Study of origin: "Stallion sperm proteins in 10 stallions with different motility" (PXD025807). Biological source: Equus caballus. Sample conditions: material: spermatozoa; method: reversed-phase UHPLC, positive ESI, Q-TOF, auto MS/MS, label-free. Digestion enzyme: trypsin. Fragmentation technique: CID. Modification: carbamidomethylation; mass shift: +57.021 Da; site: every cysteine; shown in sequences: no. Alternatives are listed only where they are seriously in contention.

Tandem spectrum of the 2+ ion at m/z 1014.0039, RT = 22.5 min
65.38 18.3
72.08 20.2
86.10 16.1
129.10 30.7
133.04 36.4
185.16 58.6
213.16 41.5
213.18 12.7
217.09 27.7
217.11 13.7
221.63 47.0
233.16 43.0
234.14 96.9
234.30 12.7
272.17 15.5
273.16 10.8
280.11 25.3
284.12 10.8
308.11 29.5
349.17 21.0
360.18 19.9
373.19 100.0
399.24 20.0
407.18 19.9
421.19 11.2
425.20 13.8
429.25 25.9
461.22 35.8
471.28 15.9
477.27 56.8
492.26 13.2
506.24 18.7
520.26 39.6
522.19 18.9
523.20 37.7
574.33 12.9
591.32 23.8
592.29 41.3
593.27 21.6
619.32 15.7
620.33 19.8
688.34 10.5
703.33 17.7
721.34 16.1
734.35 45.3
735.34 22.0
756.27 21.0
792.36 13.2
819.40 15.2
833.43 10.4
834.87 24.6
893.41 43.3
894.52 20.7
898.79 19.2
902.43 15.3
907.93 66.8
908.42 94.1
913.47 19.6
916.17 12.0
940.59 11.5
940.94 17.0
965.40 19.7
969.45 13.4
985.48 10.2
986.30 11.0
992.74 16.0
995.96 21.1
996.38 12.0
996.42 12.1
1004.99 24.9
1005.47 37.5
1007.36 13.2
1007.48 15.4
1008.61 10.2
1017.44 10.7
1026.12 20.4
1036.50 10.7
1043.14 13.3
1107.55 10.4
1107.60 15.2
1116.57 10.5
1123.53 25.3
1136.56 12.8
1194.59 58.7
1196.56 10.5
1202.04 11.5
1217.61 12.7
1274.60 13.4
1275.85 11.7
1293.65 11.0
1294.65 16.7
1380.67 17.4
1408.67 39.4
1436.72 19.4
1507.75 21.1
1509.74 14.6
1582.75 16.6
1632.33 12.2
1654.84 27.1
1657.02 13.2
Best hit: VICFVDVSTLTAEDKDSK (very high, 99%)
Calculated mass: 2025.9929 Da
Mass error: +0.2 ppm
Share of listed intensity explained: 50%
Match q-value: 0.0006
Protein match: A-kinase anchoring protein 4 (AKAP4, F6Y5Z4)
Order taken from the database: V1-I2, T9-L10
Fragment matches:
immonium V: 72.08
immonium L/I: 86.10
y1-H2O: 129.10
immonium C(cam): 133.04
a2: 185.16
b2: 213.16
y2-NH3: 217.11
y2: 234.14
internal-CF-CO: 280.11
internal-CF: 308.11
y3: 349.17
b3: 373.19
internal-CFV: 407.18
internal-ICF: 421.19
y4: 477.27
a4: 492.26
b4: 520.26
y5: 592.29
b5: 619.32
y6-H2O: 703.33
y6: 721.34
b6: 734.35
y7: 792.36
y15-NH3^2+: 819.40
b7: 833.43
y8: 893.41
b8-H2O: 902.43
y16^2+: 907.93
b17^2+: 940.94
precursor-H2O^2+: 1004.99
y10: 1107.55
b10-H2O: 1116.57
y11: 1194.59
b11-H2O: 1217.61
y12: 1293.65
y12 13C: 1294.65
y13: 1408.67
y14: 1507.75
y15: 1654.84